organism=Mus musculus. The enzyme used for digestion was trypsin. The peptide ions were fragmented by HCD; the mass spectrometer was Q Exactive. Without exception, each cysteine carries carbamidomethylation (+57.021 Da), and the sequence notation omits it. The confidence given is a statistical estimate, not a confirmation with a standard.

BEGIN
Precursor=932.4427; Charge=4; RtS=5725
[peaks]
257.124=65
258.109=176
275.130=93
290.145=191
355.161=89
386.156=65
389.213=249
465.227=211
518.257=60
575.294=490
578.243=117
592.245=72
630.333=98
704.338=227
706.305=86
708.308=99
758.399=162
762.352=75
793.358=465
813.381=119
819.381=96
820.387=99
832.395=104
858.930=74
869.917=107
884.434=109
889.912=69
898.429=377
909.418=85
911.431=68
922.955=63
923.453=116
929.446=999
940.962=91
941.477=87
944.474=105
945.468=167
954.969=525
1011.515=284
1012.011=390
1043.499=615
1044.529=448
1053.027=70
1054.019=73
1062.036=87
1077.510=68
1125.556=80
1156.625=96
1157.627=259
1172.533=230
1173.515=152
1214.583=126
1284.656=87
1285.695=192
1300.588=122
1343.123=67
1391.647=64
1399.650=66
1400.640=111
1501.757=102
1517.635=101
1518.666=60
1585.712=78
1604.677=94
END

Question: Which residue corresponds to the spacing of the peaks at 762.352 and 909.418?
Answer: The gap amounts to 147.066; the matching residue is phenylalanine (F) at residue mass 147.068.

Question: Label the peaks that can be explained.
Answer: y2 at 290.15 | y3 at 389.21 | y4 at 575.29 | y5 at 704.34 | y6 at 832.40 | y7 at 929.45 | y7^2 at 465.23 | y8 at 1043.50 | y9 at 1172.53 | y10 at 1300.59 | y12 at 1517.64 | y13 at 1604.68 | b7 at 762.35 | b8 at 909.42 | b10 at 1077.51 | b14 at 1585.71 | b14^2 at 793.36 | b16^2 at 898.43 | b17^2 at 954.97 | b18^2 at 1011.52 | b19^2 at 1062.04 | b25^2 at 1399.65 | y7-18 at 911.43 | b16-17^2 at 889.91 | b19-18^2 at 1053.03 | b21-17^2 at 1125.56 | int QE at 258.11 | int PQE at 355.16 | int PHNQD at 592.25 | b18^2 M+1 at 1012.01

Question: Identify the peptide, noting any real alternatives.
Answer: GLPHNQDFPAHENQPLLLTSGCQENPQEWVDR
Chance of being right: 0.99
Also possible: none

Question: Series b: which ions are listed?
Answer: b7, b8, b10, b14, b16, b17, b18, b19 and b25.